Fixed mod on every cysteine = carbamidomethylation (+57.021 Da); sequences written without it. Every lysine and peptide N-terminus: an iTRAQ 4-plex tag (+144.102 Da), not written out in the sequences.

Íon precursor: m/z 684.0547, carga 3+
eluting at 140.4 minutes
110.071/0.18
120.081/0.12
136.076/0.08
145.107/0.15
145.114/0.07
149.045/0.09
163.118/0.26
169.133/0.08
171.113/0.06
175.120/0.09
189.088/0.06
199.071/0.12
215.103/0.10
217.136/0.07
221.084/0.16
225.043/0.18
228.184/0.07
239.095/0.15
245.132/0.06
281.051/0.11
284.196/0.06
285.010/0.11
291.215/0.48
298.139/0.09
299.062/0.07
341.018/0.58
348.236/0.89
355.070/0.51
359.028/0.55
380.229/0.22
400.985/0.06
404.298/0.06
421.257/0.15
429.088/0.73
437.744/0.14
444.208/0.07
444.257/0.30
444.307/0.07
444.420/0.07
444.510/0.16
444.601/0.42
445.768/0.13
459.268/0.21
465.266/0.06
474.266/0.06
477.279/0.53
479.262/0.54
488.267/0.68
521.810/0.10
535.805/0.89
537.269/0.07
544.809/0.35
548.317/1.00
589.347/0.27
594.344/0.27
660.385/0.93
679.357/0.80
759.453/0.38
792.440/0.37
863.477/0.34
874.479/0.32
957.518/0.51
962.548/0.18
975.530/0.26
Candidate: LYPAAVDTIVAIMAEGK (prob. 99%)
Theoretical neutral mass: 2049.1424 Da; Precursor error: -0.1 ppm; Bond coverage: 14 of 16; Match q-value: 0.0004; From protein: Malignant T-cell-amplified sequence 1 (MCTS1, Q9ULC4); Position in protein: 123-139; Species: Homo sapiens; Measured neutral mass: 2049.142 Da; Order not shown by the fragments: L1-Y2, P3-A4
Annotation: 291.215 is y1, 348.236 is y2, 477.279 is y3, 548.317 is y4, 679.357 is y5, 792.440 is y6, 863.477 is y7, 962.548 is y8, 421.257 is b2, 589.347 is b4, 660.385 is b5, 759.453 is b6, 874.479 is b7, 975.530 is b8, 459.268 is y3-18, 957.518 is b8-18, 171.113 is AV internal, 215.103 is VD internal, 217.136 is IM-28 internal, 245.132 is IM internal, 284.196 is IVA internal, 136.076 is imm Y, 145.107 is tag ion

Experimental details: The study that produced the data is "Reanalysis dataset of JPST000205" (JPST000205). Organism: Homo sapiens. Conditions of this sample: strain: HCT116; material: cells; health: colorectal cancer; itraq mix: metastatic clone (116, 117) vs non-metastatic parent clone (114, 115). The digesting enzyme was trypsin. MS/MS acquired on LTQ Orbitrap Velos.